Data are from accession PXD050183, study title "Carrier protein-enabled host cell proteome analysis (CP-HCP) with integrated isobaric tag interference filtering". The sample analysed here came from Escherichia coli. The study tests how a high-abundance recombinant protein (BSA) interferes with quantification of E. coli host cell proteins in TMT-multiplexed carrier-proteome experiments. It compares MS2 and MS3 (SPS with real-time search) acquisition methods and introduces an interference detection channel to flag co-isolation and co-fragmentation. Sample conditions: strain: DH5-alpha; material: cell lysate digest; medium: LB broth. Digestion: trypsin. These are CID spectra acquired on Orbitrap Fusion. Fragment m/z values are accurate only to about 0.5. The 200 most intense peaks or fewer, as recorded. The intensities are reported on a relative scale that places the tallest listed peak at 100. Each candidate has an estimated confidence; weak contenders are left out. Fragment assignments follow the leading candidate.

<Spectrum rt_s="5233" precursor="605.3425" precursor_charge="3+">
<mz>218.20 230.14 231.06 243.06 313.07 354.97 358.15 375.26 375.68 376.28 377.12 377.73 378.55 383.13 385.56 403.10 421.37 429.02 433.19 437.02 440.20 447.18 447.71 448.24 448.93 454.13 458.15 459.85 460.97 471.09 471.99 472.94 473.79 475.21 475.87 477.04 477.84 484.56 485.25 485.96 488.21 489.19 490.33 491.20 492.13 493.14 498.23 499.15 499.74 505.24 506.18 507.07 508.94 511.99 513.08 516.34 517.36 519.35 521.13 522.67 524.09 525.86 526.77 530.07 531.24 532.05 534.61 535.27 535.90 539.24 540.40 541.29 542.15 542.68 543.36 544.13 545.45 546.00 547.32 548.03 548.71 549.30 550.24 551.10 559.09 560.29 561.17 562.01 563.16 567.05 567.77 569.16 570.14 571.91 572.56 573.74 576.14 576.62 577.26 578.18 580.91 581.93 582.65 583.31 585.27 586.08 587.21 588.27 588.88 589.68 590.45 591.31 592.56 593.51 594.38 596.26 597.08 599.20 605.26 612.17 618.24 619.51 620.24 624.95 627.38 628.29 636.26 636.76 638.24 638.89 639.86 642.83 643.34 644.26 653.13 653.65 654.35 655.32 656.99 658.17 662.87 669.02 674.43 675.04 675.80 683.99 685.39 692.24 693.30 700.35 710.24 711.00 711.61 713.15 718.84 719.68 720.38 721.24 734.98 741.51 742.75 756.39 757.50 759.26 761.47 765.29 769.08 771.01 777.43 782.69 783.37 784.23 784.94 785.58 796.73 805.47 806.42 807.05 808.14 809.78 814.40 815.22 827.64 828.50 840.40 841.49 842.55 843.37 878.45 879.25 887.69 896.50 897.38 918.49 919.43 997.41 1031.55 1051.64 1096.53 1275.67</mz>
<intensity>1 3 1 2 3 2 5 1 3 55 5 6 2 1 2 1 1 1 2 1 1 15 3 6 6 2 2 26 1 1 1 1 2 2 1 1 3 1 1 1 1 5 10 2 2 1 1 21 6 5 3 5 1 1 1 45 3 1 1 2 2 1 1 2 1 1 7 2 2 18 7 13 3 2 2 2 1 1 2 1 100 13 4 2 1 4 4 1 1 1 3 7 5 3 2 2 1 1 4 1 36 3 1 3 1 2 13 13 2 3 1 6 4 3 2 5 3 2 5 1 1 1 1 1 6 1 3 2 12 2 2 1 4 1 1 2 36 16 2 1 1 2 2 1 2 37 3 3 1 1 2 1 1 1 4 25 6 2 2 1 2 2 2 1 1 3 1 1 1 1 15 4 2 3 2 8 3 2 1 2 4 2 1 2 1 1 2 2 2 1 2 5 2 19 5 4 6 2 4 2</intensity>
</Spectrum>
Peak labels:
376.28  y1 +K(tmt)
539.24  y2 +Y
654.35  y3 +D
783.37  y4 +E
896.50  y5 +L
448.93  y5++
505.24  y6++ +L
692.24  b4
805.47  b5 +L
918.49  b6 +L
459.85  b6++
1031.55  b7 +L
516.34  b7++
580.91  b8++ +E
1275.67  b9 +D
638.24  b9++
719.68  b10++ +Y
535.27  a3
377.12  y1 M+1
540.40  y2 M+1
655.32  y3 M+1
693.30  b4 M+1
784.23  y4 M+1
806.42  b5 M+1
897.38  y5 M+1
919.43  b6 M+1
Sequence: (tmt)-DFAELLLEDYK(tmt) - 0.99
Theoretical neutral mass: 1812.9915 Da | Backbone bonds with an ion: 7 of 10 | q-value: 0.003 | Neutral mass: 1813.006 Da | Residues whose order the peaks leave open: D1-E4